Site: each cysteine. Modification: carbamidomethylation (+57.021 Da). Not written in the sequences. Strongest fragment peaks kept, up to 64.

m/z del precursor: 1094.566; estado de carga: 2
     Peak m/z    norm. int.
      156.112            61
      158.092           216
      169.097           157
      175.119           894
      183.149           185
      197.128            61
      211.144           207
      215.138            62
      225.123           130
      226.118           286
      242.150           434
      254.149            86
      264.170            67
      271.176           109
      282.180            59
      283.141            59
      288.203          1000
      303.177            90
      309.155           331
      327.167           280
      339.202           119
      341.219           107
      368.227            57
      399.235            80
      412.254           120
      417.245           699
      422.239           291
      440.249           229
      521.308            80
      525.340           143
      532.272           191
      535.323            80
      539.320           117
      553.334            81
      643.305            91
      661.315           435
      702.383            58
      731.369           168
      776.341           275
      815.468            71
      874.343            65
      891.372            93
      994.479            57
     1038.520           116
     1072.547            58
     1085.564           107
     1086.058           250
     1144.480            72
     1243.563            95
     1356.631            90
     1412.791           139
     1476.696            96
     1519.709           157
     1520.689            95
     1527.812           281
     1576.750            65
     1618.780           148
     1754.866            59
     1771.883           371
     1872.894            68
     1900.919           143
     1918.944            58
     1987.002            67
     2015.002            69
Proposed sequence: LPAGTIVYLVNRDDEDELR
Probability: 99%
Chemical formula: C95H154N26O33
Calculated mass: 2187.1172 Da
Share of listed intensity explained: 78%
Order not shown by the fragments: L1-P2, V7-Y8, L9-R12
Peak assignments: y1-17 at 158.092, int PA at 169.097, y1 at 175.119, a2 at 183.149, int TI-18 at 197.128, b2 at 211.144, int TI at 215.138, int PAG at 226.118, b3-18 at 264.170, y2-17 at 271.176, b3 at 282.180, y2 at 288.203, int PAGT at 327.167, b4 at 339.202, y3-18 at 399.235, a5 at 412.254, y3 at 417.245, b5-18 at 422.239, b5 at 440.249, a6 at 525.340, y4 at 532.272, b6-18 at 535.323, int PAGTIV at 539.320, b6 at 553.334, y5-18 at 643.305, y5 at 661.315, y6 at 776.341, b8 at 815.468, y7-17 at 874.343, y7 at 891.372, precursor-18(2+) at 1085.564, precursor-17(2+) at 1086.058, y9-17 at 1144.480, y10-17 at 1243.563, y11-17 at 1356.631, b13 at 1412.791, y12-17 at 1519.709, b14 at 1527.812, y13-17 at 1618.780, b16-17 at 1754.866, b16 at 1771.883, b17 at 1900.919

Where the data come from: The digest was prepared with trypsin. Precursor fragmentation: HCD.